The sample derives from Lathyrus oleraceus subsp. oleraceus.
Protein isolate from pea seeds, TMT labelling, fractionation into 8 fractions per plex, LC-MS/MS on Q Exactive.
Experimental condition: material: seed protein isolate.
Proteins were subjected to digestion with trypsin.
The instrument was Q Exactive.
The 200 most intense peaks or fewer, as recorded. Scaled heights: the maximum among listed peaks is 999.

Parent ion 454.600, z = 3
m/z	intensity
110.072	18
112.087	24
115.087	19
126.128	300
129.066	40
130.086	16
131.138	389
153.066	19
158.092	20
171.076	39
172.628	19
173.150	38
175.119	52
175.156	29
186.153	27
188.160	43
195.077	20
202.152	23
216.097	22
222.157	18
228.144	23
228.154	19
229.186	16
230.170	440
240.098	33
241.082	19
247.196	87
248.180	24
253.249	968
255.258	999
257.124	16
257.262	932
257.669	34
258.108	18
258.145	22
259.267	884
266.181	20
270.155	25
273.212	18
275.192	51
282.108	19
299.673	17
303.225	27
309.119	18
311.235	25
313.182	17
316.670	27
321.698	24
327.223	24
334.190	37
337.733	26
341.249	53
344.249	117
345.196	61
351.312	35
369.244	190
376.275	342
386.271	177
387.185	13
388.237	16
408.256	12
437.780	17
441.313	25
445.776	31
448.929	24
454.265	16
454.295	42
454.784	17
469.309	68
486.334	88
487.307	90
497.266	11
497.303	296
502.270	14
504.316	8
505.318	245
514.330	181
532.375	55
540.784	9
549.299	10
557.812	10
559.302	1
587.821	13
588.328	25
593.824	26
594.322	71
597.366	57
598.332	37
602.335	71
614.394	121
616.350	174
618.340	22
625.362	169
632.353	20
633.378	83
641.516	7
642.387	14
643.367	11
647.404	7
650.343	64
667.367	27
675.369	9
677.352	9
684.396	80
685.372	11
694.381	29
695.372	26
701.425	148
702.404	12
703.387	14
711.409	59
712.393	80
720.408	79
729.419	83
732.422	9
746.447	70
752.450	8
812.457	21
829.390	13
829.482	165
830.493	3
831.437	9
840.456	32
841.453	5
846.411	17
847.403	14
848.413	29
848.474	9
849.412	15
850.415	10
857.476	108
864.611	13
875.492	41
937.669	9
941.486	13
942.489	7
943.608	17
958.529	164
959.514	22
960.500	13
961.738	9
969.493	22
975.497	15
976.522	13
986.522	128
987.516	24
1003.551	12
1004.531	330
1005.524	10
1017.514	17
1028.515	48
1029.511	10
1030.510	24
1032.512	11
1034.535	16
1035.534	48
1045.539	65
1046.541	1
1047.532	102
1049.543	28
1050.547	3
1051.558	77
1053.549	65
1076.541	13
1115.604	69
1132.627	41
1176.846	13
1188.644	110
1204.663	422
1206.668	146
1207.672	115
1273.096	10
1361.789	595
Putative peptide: [+229.1629]-RQQSQEK[+229.1629]
Estimated confidence: highly likely
Modified residues: a TMT 6/10/11-plex tag on the N-terminus and a TMT 6/10/11-plex tag on K7 | Chemical formula: C51[13C]8H102N16[15N]2O18 | Matched intensity: 37% | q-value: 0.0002 | Precursor neutral mass: 1360.778 Da | Order taken from the database: none
Peak labels:
376.28 y1
505.32 y2
633.38 y3
720.41 y4
848.47 y5
976.52 y6
386.27 b1
514.33 b2
257.67 b2 2+
642.39 b3
321.70 b3 2+
729.42 b4
857.48 b5
986.52 b6
487.31 y2-H2O
616.35 y3-NH3
702.40 y4-H2O
703.39 y4-NH3
831.44 y5-NH3
497.30 b2-NH3
625.36 b3-NH3
313.18 b3-NH3 2+
711.41 b4-H2O
712.39 b4-NH3
840.46 b5-NH3
969.49 b6-NH3
486.33 a2
614.39 a3
701.43 a4
829.48 a5
958.53 a6
448.93 precursor-NH3 3+
1361.79 precursor
112.09 imm(R-NH3)
230.17 intact tag
126.13 tag reporter
131.14 tag reporter
841.45 b5-NH3 13C